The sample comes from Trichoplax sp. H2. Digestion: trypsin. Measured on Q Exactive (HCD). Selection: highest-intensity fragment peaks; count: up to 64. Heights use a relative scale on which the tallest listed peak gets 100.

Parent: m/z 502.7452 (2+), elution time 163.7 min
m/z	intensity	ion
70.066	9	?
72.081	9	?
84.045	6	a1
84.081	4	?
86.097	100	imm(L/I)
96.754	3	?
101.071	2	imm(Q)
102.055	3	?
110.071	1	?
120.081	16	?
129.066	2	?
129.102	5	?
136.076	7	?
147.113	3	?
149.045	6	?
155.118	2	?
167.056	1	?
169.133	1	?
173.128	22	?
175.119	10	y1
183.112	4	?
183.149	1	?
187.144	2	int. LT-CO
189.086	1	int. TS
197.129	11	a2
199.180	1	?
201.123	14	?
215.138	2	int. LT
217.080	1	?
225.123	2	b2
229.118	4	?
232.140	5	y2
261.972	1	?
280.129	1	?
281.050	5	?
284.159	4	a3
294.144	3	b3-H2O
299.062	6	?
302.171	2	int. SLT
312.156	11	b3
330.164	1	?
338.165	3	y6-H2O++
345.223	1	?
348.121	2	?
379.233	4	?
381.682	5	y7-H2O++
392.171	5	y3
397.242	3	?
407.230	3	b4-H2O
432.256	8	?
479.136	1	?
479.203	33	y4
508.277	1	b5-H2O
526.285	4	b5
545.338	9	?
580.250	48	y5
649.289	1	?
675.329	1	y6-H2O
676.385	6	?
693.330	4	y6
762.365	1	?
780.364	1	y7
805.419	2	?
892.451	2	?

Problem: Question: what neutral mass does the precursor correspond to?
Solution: With 1.00728 as the proton mass, (m/z − 1.00728) × 2 = 1003.476 Da.

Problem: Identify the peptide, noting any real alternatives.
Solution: [Gln->pyro-Glu]-QISLTSC[Carbamidomethyl]GR
Match confidence: secure, 99%
Another precursor seems to contribute: LSEMLSLGR (2+, m/z 503.27): 201.123 = b2; 330.164 = b3; 345.223 = y3; 432.256 = y4; 545.338 = y5; 676.385 = y6; 805.419 = y7; 892.451 = y8